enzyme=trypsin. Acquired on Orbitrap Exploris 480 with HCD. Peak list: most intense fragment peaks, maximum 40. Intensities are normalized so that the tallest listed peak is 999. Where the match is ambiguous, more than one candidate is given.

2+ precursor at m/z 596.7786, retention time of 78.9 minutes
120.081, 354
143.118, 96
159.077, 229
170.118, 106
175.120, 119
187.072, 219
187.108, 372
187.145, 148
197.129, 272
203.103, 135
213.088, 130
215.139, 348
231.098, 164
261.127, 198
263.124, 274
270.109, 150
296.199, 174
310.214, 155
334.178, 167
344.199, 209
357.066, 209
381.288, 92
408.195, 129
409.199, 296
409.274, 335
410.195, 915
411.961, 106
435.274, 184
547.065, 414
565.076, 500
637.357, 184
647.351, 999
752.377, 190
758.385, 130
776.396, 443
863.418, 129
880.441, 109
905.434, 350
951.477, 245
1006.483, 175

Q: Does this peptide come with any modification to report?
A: No modifications to list.

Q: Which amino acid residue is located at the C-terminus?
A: The residue is arginine (R).

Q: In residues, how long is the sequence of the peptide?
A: 10 residues in total.

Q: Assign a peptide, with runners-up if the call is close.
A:
1) DATEEPDFLR - confident, 99%

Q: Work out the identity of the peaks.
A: 175.120 is y1, 435.274 is y3, 647.351 is y5, 776.396 is y6, 905.434 is y7, 1006.483 is y8, 187.072 is b2, 758.385 is y6-H2O, 270.109 is b3-H2O, 159.077 is a2, 120.081 is Imm-F

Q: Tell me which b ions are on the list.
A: b2.